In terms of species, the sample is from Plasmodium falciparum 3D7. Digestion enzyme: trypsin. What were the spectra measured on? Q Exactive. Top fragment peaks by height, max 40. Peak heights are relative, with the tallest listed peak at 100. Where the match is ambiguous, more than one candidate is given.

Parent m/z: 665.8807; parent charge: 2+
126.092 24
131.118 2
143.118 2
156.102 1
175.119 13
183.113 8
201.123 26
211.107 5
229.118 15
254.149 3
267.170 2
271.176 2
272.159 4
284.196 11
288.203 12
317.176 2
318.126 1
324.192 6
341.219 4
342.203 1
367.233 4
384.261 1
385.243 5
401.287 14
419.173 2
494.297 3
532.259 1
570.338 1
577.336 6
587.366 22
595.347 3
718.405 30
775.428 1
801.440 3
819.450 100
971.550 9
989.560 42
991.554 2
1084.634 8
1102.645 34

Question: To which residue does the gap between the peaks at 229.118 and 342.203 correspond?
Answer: Observed 113.085, residue mass 113.084, matched to leucine or isoleucine (L/I).

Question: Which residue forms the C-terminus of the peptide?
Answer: R, that is, arginine.

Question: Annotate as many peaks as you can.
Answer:
ion	m/z
y1 +R	175.12
y2 +L	288.20
y3 +L	401.29
y4 +W	587.37
y5 +M	718.41
y6 +T	819.45
y7 +K[Acetyl]	989.56
y8 +L	1102.65
b2 +EV	229.12
b3 +L	342.20
y2-NH3	271.18
y3-NH3	384.26
y4-NH3	570.34
y6-H2O	801.44
y7-H2O	971.55
y8-H2O	1084.63
b2-H2O	211.11
b3-H2O	324.19
b4-H2O	494.30
b5-H2O	595.35
a2	201.12
int K[Acetyl]T-H2O	254.15
int K[Acetyl]T	272.16
int LK[Acetyl]	284.20
int MW	318.13
int LK[Acetyl]T-H2O	367.23
int LK[Acetyl]T	385.24
int TMW	419.17
int TMWL	532.26
immonium K(ac)-NH3	126.09
immonium K(ac)	143.12

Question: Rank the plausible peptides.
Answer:
- EVLK[Acetyl]TMWLLR, probability 90%